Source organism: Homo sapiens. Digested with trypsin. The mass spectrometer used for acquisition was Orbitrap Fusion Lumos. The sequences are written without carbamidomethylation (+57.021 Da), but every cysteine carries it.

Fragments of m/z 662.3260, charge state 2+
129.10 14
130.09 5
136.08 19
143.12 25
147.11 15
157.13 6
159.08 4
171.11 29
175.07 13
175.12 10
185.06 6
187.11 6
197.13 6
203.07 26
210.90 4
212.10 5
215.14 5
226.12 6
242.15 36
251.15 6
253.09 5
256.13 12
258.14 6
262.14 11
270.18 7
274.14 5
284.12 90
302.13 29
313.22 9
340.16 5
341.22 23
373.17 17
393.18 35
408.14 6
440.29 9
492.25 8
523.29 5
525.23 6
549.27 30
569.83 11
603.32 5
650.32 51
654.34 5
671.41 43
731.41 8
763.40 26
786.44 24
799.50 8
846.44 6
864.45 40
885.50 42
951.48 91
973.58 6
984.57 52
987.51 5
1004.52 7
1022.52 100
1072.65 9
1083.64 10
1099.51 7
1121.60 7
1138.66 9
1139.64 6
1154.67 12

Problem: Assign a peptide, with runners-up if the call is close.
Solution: DSVASTITGVMDK (near certain, 99%)

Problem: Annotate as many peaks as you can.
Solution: y1 147.11, y2 262.14, y3 393.18, y4 492.25, y5 549.27, y6 650.32, y7 763.40, y8 864.45, y9 951.48, y10 1022.52, b2 203.07, b3 302.13, b4 373.17, y1-H2O 129.10, y1-NH3 130.09, y8-H2O 846.44, y10-H2O 1004.52, b2-H2O 185.06, b3-H2O 284.12, a2 175.07, a3 274.14, internal VA-CO 143.12, internal AS 159.08, internal VA 171.11, internal SV 187.11, internal TI-H2O 197.13, internal TI 215.14, internal SVA 258.14

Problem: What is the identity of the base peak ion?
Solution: The peak at m/z 1022.52 comes from y10, that is, the last 10 residues (ASTITGVMDK), charge 1+.

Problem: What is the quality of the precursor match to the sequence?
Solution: The error is -1.0 ppm, given a calculated m/z of 662.3267.